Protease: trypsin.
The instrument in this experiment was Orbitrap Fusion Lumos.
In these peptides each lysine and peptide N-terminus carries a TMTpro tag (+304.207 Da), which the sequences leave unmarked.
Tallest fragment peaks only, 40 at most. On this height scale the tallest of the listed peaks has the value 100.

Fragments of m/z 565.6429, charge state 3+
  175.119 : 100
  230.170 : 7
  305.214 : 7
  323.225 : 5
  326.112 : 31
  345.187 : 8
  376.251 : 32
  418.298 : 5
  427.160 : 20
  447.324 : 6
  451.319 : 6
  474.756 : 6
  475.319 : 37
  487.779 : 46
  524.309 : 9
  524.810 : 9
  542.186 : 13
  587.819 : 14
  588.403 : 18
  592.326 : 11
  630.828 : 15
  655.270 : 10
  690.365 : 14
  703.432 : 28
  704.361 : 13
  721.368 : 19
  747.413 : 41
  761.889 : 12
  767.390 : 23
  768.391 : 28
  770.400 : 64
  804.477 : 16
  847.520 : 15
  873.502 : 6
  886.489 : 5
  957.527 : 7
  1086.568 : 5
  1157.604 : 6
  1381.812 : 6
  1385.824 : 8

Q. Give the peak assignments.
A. 175.119 [y1]; 305.214 [cleaved tag]; 474.756 [b6²⁺]; 487.779 [y8²⁺]; 587.819 [y10²⁺]; 592.326 [b3]; 630.828 [b9²⁺]; 704.361 [b10²⁺]; 721.368 [b4]; 747.413 [y6]; 886.489 [y7-NH3]; 957.527 [y8-NH3]; 1086.568 [y9-NH3]; 1157.604 [y10-NH3]

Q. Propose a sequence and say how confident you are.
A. SEAEARPTNFIR
Confidence in the match: very strong, 99%
Close rivals: none found

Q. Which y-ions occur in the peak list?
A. y1, y6, y8 and y10.

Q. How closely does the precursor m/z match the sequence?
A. The theoretical value, m/z 565.6430, yields a relative error of -0.2 ppm.